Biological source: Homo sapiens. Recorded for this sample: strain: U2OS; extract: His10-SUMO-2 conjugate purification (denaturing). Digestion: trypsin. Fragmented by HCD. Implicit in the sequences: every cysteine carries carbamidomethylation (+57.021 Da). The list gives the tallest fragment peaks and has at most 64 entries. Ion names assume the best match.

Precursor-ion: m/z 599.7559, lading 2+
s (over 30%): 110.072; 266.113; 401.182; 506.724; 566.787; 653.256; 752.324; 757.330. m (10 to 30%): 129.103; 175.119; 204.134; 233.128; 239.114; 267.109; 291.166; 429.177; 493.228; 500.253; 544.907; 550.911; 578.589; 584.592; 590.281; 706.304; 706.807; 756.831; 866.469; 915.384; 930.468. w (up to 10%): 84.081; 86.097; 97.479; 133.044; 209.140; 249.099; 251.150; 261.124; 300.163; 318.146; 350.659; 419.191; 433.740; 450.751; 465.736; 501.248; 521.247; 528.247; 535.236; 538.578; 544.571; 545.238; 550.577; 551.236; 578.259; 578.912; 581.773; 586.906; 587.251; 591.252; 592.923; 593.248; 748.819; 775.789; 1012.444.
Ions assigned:
y2	204.134
y3	291.166
y5	493.228
y6	653.256
y7	752.324
y8	915.384
y9	1012.444
y9++	506.724
y10++	535.236
y1-H2O	129.103
b3-H2O	266.113
b4-H2O	429.177
b5-H2O	528.247
int GPY	318.146
immonium K-NH3	84.081
immonium C(cam)	133.044
Peptide call: EGPYVCSDSGK (confidence 99%)
Elemental formula: C49H75N13O20S | Calculated monoisotopic mass: 1197.4972 Da | Bond coverage: 8 of 10 | Protein's organism: Homo sapiens | Residues whose order the peaks leave open: S7-D8, G10-K11